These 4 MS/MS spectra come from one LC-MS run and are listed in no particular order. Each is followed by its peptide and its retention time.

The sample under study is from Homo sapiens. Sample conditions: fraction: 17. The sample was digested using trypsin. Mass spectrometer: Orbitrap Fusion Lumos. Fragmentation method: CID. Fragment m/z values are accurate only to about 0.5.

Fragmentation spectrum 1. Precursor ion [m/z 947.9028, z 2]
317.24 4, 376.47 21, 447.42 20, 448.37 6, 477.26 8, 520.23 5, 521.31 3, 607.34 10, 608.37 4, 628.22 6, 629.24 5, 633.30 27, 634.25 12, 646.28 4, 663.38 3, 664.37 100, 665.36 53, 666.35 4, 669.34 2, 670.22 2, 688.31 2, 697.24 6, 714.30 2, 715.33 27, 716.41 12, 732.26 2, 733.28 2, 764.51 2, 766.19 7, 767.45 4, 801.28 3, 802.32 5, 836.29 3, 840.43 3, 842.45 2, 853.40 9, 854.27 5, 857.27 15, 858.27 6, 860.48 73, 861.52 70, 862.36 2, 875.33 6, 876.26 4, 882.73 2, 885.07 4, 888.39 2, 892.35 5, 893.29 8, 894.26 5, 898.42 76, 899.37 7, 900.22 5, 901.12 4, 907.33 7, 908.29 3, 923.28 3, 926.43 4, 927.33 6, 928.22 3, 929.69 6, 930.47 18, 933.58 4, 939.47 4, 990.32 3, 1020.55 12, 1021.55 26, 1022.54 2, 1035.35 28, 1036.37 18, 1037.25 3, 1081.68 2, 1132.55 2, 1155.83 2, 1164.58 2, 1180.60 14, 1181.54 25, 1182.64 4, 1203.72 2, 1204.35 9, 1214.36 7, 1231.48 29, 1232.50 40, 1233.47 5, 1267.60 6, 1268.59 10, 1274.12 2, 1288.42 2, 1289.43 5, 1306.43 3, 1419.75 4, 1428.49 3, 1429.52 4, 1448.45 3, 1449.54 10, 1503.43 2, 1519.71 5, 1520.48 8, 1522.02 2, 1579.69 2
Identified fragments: y1 +K[TMT6plex] = 376.47; y2 +A = 447.42; y3 +C[Carbamidomethyl] = 607.34; y4 +G = 664.37; y6 +PV = 860.48; y7 +C[Carbamidomethyl] = 1020.55; y8 +C[Carbamidomethyl] = 1180.60; y9 +S = 1267.60; b1 +[TMT6plex]-S = 317.24; b2 +C[Carbamidomethyl] = 477.26; b3 +C[Trioxidation] = 628.22; b4 +S = 715.33; b5 +C[Carbamidomethyl] = 875.33; b6 +C[Carbamidomethyl] = 1035.35; b7 +P = 1132.55; b8 +V = 1231.48; b9 +G = 1288.42; b10 +C[Carbamidomethyl] = 1448.45; b11 +A = 1519.71; b4-H2O = 697.24; b5-H2O = 857.27; y2 isotope = 448.37; y3 isotope = 608.37; y4 isotope = 665.36; b4 isotope = 716.41; b5-H2O isotope = 858.27; b5 isotope = 876.26; b6 isotope = 1036.37
Candidates:
- [TMT6plex]-SC[Carbamidomethyl]C[Trioxidation]SC[Carbamidomethyl]C[Carbamidomethyl]PVGC[Carbamidomethyl]AK[TMT6plex] - 0.90
Elution time: 40.6 minutes

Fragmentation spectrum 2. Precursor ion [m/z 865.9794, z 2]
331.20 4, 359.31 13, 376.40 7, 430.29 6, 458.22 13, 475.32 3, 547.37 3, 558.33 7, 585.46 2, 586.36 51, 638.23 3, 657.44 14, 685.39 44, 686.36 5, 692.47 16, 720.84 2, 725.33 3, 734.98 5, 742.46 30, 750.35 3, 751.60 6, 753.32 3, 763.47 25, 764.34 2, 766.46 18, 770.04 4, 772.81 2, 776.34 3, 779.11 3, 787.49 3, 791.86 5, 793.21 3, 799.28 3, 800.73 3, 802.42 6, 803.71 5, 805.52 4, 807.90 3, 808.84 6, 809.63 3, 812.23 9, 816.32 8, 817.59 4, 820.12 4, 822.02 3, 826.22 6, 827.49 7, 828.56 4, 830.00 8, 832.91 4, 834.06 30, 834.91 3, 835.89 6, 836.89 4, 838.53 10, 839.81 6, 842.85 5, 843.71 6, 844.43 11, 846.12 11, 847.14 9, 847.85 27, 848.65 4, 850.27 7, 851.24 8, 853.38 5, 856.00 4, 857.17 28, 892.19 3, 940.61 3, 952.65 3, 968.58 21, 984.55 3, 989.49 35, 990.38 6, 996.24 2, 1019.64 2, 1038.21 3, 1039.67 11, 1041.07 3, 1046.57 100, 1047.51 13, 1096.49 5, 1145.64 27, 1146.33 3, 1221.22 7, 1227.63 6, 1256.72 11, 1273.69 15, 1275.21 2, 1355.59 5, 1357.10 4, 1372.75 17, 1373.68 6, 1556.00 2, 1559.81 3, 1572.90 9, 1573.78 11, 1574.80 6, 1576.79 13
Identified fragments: y1 +K[TMT6plex] = 376.40; y4 +GMQ = 692.47; y5 +A = 763.47; y7 +PE = 989.49; y8 +G = 1046.57; y9 +V = 1145.64; y10 +Q = 1273.69; y11 +V = 1372.75; b2 +[TMT6plex]-EV = 458.22; b3 +Q = 586.36; b4 +V = 685.39; b5 +G = 742.46; b7 +PE = 968.58; b8 +A = 1039.67; b10 +GM = 1227.63; y10-NH3 = 1256.72; b5-NH3 = 725.33; a1 = 331.20; a2 = 430.29; a3 = 558.33; a4 = 657.44; b1 or y1-NH3 = 359.31; prec-H2O++ = 857.17; b4 isotope = 686.36; y5 isotope = 764.34; y7 isotope = 990.38; y8 isotope = 1047.51; y11 isotope = 1373.68
Candidates:
- [TMT6plex]-EVQVGPEAGMQK[TMT6plex] - 0.99
Elution time: 59.4 minutes

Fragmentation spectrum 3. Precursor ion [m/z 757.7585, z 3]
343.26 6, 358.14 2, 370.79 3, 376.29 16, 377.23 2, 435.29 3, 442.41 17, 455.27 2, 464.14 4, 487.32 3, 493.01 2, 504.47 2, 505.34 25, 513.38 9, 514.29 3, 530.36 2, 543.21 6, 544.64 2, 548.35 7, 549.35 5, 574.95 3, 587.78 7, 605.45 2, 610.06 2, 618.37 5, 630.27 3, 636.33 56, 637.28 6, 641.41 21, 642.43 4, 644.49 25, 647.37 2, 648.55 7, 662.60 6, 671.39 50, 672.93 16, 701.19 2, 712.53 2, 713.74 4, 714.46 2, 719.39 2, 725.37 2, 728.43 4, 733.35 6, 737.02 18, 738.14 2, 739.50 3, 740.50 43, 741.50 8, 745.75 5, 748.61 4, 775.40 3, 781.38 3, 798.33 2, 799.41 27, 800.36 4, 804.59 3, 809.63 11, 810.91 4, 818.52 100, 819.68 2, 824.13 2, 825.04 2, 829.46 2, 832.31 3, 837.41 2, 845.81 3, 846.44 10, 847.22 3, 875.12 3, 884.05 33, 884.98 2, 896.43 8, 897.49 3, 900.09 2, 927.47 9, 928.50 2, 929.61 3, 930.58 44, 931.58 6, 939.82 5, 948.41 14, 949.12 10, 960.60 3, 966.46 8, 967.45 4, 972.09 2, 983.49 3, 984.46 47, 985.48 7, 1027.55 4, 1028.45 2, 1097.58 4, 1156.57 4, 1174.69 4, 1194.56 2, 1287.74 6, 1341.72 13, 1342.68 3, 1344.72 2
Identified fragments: y1 +K[TMT6plex] = 376.29; y2 +E = 505.34; y3 +M = 636.33; y4 +Y = 799.41; y5 +Q = 927.47; y6 +G = 984.46; y7 +L = 1097.58; y9 +PF = 1341.72; y9++ = 671.39; b1 +[TMT6plex]-I = 343.26; b2 +V = 442.41; b3 +A = 513.38; b4 +Q = 641.41; b5 +V = 740.50; b6 +W[Trp->Kynurenin] = 930.58; b7 +P = 1027.55; b8 +F = 1174.69; b9 +L = 1287.74; b9++ = 644.49; b10 +G = 1344.72; b10++ = 672.93; b11++ +Q = 737.02; b12++ +Y = 818.52; b13++ +M = 884.05; b14++ +E = 948.41; y2-H2O = 487.32; y3-H2O = 618.37; y4-H2O = 781.38; y6-H2O = 966.46; b12-H2O++ = 809.63; y1 isotope = 377.23; y3 isotope = 637.28; b4 isotope = 642.43; b5 isotope = 741.50; y4 isotope = 800.36; y5 isotope = 928.50; b6 isotope = 931.58; y6 isotope = 985.48; b7 isotope = 1028.45; y9 isotope = 1342.68
Candidates:
- [TMT6plex]-IVAQVW[Trp->Kynurenin]PFLGQYMEK[TMT6plex] - 0.90
Elution time: 157.9 minutes

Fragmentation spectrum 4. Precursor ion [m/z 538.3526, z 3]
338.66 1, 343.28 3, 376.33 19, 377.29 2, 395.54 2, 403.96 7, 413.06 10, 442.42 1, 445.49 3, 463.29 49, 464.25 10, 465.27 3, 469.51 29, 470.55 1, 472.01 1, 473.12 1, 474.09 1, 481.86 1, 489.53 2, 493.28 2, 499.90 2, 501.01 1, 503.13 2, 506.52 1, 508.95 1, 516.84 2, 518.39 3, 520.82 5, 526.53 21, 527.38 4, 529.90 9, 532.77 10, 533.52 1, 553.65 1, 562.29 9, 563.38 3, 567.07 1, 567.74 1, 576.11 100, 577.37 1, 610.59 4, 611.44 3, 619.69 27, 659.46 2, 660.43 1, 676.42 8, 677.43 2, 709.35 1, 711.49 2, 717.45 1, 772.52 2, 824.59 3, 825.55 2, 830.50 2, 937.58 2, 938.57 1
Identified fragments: y1 +K[TMT6plex] = 376.33; y2 +S = 463.29; y3 +V = 562.29; y4 +N = 676.42; y5++ +L = 395.54; b1 +[TMT6plex]-I = 343.28; b6 = 824.59; b6++ = 413.06; b7++ +L = 469.51; b8++ +N = 526.53; b9++ +V = 576.11; b10++ +S = 619.69; y4-NH3 = 659.46; b6-H2O++ = 403.96; prec-H2O+++ = 532.77; y1 isotope = 377.29; y2 isotope = 464.25; y3 isotope = 563.38; y4 isotope = 677.43; b6 isotope = 825.55
Candidates:
- [TMT6plex]-IPGITLLNVSK[TMT6plex] - 0.99
Elution time: 123.7 minutes